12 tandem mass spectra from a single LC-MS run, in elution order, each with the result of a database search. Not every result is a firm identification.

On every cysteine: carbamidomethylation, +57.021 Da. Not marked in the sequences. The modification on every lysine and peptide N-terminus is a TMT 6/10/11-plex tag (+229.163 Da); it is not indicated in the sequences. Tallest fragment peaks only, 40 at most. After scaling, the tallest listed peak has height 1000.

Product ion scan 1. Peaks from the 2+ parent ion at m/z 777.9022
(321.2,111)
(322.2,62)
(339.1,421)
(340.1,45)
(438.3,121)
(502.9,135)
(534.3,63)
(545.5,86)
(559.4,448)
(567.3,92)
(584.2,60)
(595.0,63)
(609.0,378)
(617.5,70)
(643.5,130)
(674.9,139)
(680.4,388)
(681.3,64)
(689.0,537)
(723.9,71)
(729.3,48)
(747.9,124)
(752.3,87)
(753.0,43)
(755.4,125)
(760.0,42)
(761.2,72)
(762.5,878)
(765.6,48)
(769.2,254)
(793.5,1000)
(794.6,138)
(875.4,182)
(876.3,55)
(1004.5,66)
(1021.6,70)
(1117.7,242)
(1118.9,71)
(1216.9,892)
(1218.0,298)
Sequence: AHEILPNLVCC [0.99]
Fragment annotation: 339.1 y2, 762.5 y6, 875.4 y7, 567.3 b3, 680.4 b4, 793.5 b5, 1004.5 b7, 502.9 b7^2+, 559.4 b8^2+, 1216.9 b9, 609.0 b9^2+, 689.0 b10^2+, 321.2 y2-H2O, 534.3 y4-NH3, 765.6 a5, 438.3 y3 or b2, 1117.7 b8 or y9, 769.2 precursor-H2O^2+, 681.3 b4 isotope, 794.6 b5 isotope, 876.3 y7 isotope, 1218.0 b9 isotope

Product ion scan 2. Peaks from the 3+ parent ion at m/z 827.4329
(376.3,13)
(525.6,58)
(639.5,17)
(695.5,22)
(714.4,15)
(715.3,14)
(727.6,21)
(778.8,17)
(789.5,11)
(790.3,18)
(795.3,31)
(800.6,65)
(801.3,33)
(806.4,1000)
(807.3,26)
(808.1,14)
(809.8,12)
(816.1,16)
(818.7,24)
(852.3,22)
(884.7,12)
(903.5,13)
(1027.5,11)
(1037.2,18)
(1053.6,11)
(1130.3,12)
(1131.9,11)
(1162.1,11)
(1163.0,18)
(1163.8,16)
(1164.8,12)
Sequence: DM(ox)ALNIGNEIDAQNPQIK plus a sodium ion in place of a proton (+21.982 Da), site not determined [0.40]
Fragment annotation: 727.6 b11^2+

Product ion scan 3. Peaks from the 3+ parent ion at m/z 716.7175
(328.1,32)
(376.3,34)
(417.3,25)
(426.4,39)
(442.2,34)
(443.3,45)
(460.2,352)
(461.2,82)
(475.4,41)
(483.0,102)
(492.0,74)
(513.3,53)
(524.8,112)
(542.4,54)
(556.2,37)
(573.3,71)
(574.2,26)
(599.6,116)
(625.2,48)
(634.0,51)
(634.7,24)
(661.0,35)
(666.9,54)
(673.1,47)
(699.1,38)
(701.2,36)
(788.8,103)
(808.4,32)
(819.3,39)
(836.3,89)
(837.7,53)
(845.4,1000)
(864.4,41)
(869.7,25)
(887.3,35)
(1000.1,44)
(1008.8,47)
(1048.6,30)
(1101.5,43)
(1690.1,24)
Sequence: VLAPASTLQSSYQIPTEN [0.90]
Fragment annotation: 460.2 y4, 573.3 y5, 701.2 y6, 864.4 y7, 513.3 b3, 869.7 b7, 599.6 b10^2+, 788.8 b13^2+, 845.4 b14^2+, 1008.8 b17^2+, 443.3 y4-NH3, 483.0 b8-H2O^2+, 634.0 b11-H2O^2+, 836.3 b14-H2O^2+ or b14-NH3^2+, 461.2 y4 isotope, 574.2 y5 isotope

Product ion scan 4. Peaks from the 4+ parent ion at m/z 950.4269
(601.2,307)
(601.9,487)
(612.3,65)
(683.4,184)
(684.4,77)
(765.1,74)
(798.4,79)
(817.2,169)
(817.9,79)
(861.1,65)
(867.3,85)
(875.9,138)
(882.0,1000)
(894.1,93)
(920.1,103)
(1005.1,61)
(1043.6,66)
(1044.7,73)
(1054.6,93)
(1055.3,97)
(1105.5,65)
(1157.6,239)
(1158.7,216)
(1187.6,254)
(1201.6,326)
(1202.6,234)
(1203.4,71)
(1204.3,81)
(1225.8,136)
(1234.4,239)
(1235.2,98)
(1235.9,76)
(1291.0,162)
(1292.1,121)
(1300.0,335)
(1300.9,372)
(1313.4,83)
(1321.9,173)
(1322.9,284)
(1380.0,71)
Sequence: LGLGIDEDDPTADDTSAAVTEEMPPLEGDDDTSR and a sodium ion in place of a proton (+21.982 Da), position not fixed by the fragments [0.40]
Fragment annotation: 765.1 y7, 894.1 y8, 1201.6 y11, 601.2 y11^2+, 1321.9 y25^2+, 683.4 b5, 798.4 b6, 1157.6 b9, 1043.6 b19^2+, 1234.4 b22^2+, 1300.0 b23^2+, 684.4 b5 isotope, 1202.6 y11 isotope

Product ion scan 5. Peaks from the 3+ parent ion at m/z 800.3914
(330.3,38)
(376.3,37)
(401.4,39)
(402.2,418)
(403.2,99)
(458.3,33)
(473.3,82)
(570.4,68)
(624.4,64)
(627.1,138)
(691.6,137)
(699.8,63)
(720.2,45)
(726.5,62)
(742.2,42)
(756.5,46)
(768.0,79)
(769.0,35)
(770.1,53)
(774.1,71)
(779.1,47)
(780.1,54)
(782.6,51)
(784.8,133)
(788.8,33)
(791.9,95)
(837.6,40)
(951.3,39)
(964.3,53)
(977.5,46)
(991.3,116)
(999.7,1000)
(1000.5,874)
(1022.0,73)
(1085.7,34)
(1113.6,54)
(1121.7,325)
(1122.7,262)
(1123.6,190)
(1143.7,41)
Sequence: GDPQVYEELFSYSCPK plus a sodium ion in place of a proton (+21.982 Da), site not determined [0.90]
Fragment annotation: 376.3 y1, 473.3 y2, 691.6 y9^2+, 837.6 y11^2+, 951.3 y13^2+, 999.7 y14^2+, 402.2 b2, 627.1 b4, 726.5 b5, 991.3 y14-NH3^2+, 403.2 b2 isotope

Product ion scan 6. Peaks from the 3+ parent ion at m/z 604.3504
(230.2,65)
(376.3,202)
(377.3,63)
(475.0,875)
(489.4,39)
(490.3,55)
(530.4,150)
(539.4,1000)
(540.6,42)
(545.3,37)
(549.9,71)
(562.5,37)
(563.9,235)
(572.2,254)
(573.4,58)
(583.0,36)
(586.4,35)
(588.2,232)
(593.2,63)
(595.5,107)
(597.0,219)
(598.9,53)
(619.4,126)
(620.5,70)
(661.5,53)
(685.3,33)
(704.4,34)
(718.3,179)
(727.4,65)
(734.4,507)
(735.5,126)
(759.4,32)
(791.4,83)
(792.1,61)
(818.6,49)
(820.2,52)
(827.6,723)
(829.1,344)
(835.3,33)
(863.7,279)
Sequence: unassigned

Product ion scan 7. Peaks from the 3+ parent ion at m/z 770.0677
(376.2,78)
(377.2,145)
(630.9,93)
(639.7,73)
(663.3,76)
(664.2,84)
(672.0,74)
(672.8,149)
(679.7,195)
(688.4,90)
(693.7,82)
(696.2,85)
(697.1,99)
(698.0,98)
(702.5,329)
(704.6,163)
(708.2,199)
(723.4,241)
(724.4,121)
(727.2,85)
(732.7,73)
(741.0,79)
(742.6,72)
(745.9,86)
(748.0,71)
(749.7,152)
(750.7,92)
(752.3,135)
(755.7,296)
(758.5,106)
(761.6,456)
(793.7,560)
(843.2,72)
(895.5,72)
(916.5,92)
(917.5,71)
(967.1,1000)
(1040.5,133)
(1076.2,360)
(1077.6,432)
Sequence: FPAAGLEQEEFDVFTK + a sodium ion in place of a proton (+21.982 Da) (site open) [0.40]
Fragment annotation: 376.2 y1, 723.4 y4, 761.6 y10^2+, 377.2 b1, 793.7 b12^2+, 843.2 b13^2+, 916.5 b14^2+, 688.4 y9-H2O^2+, 758.5 a6, 724.4 y4 isotope

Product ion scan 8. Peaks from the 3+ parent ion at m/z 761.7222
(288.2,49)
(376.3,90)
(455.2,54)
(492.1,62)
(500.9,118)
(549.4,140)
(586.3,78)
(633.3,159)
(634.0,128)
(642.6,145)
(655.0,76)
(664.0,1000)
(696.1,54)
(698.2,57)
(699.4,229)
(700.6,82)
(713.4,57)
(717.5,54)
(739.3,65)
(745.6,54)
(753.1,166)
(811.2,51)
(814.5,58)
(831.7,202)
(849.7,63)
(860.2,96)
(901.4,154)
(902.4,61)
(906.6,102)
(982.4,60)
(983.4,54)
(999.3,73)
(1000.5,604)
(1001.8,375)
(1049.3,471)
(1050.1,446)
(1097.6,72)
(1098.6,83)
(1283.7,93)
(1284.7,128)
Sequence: NPTDEDVPWPGFILGQTPA [0.90]
Fragment annotation: 288.2 y3, 586.3 y6, 699.4 y7, 901.4 b6, 1097.6 b8, 549.4 b8^2+, 642.6 b9^2+, 849.7 b13^2+, 1049.3 b17^2+, 455.2 y5-H2O, 500.9 b7^2+ or y10^2+, 633.3 b9-H2O^2+ or y12-H2O^2+, 1000.5 y10 or b7, 1283.7 y12 or b9, 902.4 b6 isotope

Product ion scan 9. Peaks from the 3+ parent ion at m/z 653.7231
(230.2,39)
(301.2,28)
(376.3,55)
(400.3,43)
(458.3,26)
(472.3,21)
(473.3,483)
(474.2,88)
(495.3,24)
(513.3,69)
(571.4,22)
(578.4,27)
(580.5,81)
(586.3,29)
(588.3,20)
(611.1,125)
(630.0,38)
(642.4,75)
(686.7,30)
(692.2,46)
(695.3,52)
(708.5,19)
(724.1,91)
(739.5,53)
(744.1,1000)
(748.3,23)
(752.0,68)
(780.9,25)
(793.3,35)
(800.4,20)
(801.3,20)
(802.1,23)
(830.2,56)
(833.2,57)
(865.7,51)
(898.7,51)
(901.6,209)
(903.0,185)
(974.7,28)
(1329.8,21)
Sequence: AVIPEAVVEVLDPK plus a sodium ion in place of a proton (+21.982 Da), site not determined [0.90]
Fragment annotation: 376.3 y1, 473.3 y2, 588.3 y3, 611.1 y9^2+, 724.1 y11^2+, 780.9 y12^2+, 830.2 y13^2+, 301.2 b1, 400.3 b2, 513.3 b3, 739.5 b5, 580.5 b9^2+, 630.0 b10^2+, 686.7 b11^2+, 744.1 b12^2+, 495.3 b3-H2O, 474.2 y2 isotope

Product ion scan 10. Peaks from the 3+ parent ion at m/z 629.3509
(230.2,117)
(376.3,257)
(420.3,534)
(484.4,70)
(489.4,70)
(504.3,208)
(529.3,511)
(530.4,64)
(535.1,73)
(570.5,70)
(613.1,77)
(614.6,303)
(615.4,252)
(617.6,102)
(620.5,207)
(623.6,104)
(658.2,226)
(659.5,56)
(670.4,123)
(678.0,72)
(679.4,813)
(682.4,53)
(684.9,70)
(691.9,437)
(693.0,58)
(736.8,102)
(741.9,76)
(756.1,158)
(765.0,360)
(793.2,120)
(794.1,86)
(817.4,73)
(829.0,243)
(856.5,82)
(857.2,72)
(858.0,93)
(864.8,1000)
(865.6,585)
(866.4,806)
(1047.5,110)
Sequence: ALDELFEAIEQK, carrying a sodium ion in place of a proton (+21.982 Da) at an undetermined site [0.90]
Fragment annotation: 376.3 y1, 504.3 y2, 817.4 y5, 614.6 y8^2+, 679.4 y9^2+, 736.8 y10^2+, 793.2 y11^2+, 529.3 b3, 658.2 b4, 535.1 b7^2+, 691.9 b10^2+, 756.1 b11^2+, 670.4 y9-H2O^2+, 623.6 precursor-H2O^3+, 530.4 b3 isotope

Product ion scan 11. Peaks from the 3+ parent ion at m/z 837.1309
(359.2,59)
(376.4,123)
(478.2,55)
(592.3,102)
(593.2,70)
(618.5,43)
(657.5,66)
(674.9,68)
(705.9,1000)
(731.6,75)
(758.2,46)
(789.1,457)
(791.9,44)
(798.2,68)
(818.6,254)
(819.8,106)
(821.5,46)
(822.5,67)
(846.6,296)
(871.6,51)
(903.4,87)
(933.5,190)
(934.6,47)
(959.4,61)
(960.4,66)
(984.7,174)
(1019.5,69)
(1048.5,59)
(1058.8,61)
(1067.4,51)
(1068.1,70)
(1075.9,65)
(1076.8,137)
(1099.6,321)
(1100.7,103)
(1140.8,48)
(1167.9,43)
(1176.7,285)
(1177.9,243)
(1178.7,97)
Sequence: unknown

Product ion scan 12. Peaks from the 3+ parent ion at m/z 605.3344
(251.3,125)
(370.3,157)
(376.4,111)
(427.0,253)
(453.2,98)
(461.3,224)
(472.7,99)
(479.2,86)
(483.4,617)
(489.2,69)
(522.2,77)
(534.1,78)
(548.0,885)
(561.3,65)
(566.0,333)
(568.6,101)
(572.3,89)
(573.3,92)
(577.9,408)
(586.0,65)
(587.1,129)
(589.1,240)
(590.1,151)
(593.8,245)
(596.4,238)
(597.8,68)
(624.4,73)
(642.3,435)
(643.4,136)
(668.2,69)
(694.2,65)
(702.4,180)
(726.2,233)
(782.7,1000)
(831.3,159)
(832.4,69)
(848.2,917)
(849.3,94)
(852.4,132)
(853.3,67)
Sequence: DPSLPLLELQDIMT [0.90]
Fragment annotation: 251.3 y2, 479.2 y4, 642.3 b4, 370.3 b5^2+, 852.4 b6, 483.4 b7^2+, 548.0 b8^2+, 668.2 b10^2+, 726.2 b11^2+, 782.7 b12^2+, 848.2 b13^2+, 624.4 b4-H2O, 643.4 b4 isotope, 853.3 b6 isotope

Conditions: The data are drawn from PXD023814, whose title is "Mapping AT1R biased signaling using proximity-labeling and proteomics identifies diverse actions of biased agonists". Material from Homo sapiens was analysed. The sample: material: cells (streptavidin-enriched proximity-labeled proteins); genotype: doxycycline-inducible AT1R-APEX overexpression; extract: biotin-streptavidin enrichment; method: TMT multiplexed labeling, Orbitrap. Proteins were cut into peptides with trypsin. Method used for fragmentation: CID. Fragment tolerance: 0.5 m/z.